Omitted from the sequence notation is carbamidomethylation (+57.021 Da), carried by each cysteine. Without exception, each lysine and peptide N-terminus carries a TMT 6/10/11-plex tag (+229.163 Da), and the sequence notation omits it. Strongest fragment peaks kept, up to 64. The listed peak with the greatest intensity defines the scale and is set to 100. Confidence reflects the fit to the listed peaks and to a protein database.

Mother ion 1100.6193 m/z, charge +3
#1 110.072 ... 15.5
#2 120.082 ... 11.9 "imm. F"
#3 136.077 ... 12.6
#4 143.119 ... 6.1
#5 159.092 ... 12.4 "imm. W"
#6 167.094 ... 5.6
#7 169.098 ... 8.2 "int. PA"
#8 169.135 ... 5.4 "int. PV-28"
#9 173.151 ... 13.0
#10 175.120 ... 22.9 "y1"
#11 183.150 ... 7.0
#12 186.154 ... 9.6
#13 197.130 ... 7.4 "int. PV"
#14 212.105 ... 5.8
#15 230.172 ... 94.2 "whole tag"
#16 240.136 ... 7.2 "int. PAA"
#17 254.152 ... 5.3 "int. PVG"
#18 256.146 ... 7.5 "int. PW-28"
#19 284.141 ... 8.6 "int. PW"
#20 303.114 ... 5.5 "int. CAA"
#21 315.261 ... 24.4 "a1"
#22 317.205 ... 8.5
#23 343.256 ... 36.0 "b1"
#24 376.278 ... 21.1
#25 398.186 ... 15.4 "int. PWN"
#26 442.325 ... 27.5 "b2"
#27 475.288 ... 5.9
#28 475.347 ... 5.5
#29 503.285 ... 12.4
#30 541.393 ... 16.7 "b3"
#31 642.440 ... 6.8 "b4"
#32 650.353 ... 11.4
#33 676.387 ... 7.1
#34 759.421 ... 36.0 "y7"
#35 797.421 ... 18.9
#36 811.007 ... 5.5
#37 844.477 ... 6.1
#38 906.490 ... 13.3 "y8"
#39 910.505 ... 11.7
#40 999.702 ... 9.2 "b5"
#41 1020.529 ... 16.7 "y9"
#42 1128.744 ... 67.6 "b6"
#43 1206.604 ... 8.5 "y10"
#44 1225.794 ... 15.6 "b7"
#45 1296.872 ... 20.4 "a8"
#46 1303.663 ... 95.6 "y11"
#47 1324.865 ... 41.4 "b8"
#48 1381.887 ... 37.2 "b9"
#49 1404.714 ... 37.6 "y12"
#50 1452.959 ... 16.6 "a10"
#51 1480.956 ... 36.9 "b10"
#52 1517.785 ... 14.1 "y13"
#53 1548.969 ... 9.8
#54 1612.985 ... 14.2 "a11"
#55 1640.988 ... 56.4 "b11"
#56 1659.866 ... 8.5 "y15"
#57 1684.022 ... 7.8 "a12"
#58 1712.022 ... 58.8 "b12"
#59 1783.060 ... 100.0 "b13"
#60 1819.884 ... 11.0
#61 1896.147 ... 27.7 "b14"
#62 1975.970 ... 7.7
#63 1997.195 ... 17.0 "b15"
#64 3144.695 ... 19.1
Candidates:
1. IVVTKEPVGVCAAITPWNFPAAMITR [99%]
PTMs: only the fixed ones
Chemical formula: C146[13C]8H249N35[15N]2O38S2
Monoisotopic mass: 3298.8340 Da
Explained intensity: 82%
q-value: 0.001
Observed mass: 3298.836 Da

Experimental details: The biological source of the sample is Cupriavidus necator H16. Experimental condition: strain: H16; material: cells. The digest was prepared with trypsin. Acquisition was done on Q Exactive. Note that fragments of known charge are reported as if singly charged.